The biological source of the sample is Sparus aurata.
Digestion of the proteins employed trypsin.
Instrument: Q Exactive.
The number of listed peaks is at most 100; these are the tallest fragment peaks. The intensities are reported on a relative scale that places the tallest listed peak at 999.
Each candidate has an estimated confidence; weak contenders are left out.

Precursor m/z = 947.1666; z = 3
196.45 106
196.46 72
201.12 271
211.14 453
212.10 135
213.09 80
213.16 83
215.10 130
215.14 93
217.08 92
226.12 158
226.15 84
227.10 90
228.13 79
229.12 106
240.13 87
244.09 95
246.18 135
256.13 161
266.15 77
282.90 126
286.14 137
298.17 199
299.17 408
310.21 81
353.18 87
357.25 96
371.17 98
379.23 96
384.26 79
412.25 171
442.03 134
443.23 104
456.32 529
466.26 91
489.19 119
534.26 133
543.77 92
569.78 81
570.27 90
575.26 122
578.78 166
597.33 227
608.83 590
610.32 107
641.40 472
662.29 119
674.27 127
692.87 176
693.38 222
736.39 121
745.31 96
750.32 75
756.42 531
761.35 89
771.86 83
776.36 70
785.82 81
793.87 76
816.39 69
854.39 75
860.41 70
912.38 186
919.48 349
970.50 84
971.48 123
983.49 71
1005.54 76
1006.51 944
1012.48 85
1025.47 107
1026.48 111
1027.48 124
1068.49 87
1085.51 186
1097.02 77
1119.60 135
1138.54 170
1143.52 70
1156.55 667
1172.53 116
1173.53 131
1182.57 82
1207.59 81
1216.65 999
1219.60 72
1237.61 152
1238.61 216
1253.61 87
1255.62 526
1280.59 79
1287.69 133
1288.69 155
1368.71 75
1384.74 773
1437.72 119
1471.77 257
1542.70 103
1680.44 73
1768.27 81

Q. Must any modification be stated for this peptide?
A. Yes, this peptide carries deamidation on N22.

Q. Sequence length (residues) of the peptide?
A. It has 28 residues.

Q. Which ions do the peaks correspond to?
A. y(11) = 1216.65 | y(9) = 1006.51 | y(13) = 1384.74 | b(12) = 1156.55 | y(11)²⁺ = 608.83 | y(7) = 756.42 | y(4) = 456.32 | b(13) = 1255.62 | y(6) = 641.40 | int PI = 211.14 | b(3) = 299.17 | y(8) = 919.48 | int LS = 201.12 | y(14) = 1471.77 | b(6) = 597.33 | y(13)²⁺ 13C = 693.38 | b(13)-H2O 13C = 1238.61 | int LSP = 298.17 | b(11) = 1085.51 | y(13)²⁺ = 692.87 | b(4) = 412.25 | b(12)-H2O = 1138.54 | int SPA = 256.13 | int QP = 226.12 | y(12) 13C = 1288.69 | b(13)-H2O = 1237.61 | int DAV = 286.14 | y(2) = 246.18 | y(10) = 1119.60 | y(12) = 1287.69 | y(14)²⁺ = 736.39 | b(15)-H2O = 1437.72 | int PAPI = 379.23 | int TD = 217.08 | int PAPIS = 466.26 | b(11)-NH3 = 1068.49 | int SPAP = 353.18 | b(10) = 970.50 | int VL = 213.16 | int PLV = 310.21 | a(4) = 384.26 | int PAP = 266.15 | b(14) = 1368.71

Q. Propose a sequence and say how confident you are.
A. LGQLGQGSQTDAVLSPAPISYN(+0.98)GQPLVK
Certainty: firm, 99%

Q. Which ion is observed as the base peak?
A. The signal at m/z 1216.65 is annotated y(11): the last 11 residues (PISYNGQPLVK), charge 1+.